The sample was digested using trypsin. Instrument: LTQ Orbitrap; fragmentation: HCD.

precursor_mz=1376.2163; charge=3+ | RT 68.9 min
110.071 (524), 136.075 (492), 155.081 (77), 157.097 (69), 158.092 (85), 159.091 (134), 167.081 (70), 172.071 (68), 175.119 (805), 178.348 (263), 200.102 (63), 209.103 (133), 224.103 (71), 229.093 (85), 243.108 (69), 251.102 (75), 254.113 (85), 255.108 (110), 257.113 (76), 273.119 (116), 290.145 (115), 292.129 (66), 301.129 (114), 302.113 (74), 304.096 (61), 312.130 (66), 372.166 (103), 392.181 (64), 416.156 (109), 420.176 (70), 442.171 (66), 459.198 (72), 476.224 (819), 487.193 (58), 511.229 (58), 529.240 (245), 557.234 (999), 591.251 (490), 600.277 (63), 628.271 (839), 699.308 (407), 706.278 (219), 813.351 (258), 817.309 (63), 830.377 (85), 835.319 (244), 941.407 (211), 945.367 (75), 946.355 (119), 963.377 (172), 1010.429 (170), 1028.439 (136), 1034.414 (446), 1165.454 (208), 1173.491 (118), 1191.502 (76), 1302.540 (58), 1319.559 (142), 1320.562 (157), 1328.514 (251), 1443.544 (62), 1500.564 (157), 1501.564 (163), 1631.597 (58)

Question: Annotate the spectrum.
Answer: b4 = 557.234, b5 = 628.271, y3 = 476.224, y1 = 175.119, H immonium = 110.071, Y immonium = 136.075, y4 = 591.251, y8 = 1034.414, b6 = 699.308, b7 = 813.351, y10 = 1328.514, a4 = 529.240, y6 = 835.319, y5 = 706.278, b8 = 941.407, y9 = 1165.454, y7 = 963.377, b9-H2O = 1010.429, y12 13C = 1501.564, b11 13C = 1320.562, y12 = 1500.564, b11 = 1319.559, b9 = 1028.439, W immonium = 159.091, internal HA = 209.103, y7-NH3 = 946.355, b10-H2O = 1173.491, y2-NH3 = 273.119, y2 = 290.145, internal YH = 301.129, internal DYH = 416.156, internal YHA = 372.166, internal GNG = 229.093, y1-NH3 = 158.092, internal GP = 155.081, b2 = 257.113, b10 = 1191.502, internal SY = 251.102, internal DW = 302.113, y3-NH3 = 459.198, b3 = 420.176, internal NQ = 243.108, internal GN = 172.071, internal YQ = 292.129, a3 = 392.181, y6-H2O = 817.309, internal AQ = 200.102, a5 = 600.277, y11 = 1443.544, internal MGD = 304.096, b11-NH3 = 1302.540, internal DYHA = 487.193, y13 = 1631.597

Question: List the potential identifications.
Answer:
- (+42.01)-VDYHAANQSYQYGPSSAGNGAGGGGSMGDYMAQEDDWDR - very strong

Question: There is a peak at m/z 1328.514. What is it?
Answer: mz=1328.514; ion=y10; description=the last 10 residues (YMAQEDDWDR), charge 1+